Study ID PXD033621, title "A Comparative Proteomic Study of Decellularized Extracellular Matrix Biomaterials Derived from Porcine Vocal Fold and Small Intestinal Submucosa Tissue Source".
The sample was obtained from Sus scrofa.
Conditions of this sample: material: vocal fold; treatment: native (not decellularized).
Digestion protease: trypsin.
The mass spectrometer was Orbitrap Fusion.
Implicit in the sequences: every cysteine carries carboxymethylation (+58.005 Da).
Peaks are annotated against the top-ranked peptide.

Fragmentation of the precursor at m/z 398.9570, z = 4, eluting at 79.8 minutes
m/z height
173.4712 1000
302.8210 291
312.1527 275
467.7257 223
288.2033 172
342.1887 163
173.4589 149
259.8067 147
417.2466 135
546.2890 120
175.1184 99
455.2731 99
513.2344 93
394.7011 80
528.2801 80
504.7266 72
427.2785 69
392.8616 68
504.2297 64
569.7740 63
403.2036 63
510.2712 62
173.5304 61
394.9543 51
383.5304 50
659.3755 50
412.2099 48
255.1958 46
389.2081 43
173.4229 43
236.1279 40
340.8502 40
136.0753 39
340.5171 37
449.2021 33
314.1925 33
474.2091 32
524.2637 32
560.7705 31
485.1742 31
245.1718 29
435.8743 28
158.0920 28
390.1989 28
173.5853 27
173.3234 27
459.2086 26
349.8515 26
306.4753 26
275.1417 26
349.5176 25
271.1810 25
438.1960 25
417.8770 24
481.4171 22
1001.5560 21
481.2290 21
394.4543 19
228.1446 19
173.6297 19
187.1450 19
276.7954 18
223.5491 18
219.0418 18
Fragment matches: y1 175.1184 | y2 288.2033 | y3 417.2466 | y4 546.2890 | y5 659.3755 | y7 2+ 449.2021 | y8 2+ 513.2344 | y9 2+ 569.7740 | b2 228.1446 | b3 342.1887 | b4 455.2731 | b8 2+ 467.7257 | b9 2+ 524.2637 | y1-NH3 158.0920 | y2-NH3 271.1810 | y4-H2O 528.2801 | y8-H2O 2+ 504.2297 | y8-NH3 2+ 504.7266 | y9-H2O 2+ 560.7705 | b8-NH3 2+ 459.2086 | a3 314.1925 | a4 427.2785 | precursor-H2O 4+ 394.4543 | precursor-NH3 4+ 394.7011 | precursor-NH3 4+ M+1 394.9543
Assignment: RANLLQAEIEELR with a calcium ion in place of two protons (+37.947 Da) (unlocalised) (highly likely)
Neutral mass: 1591.799 Da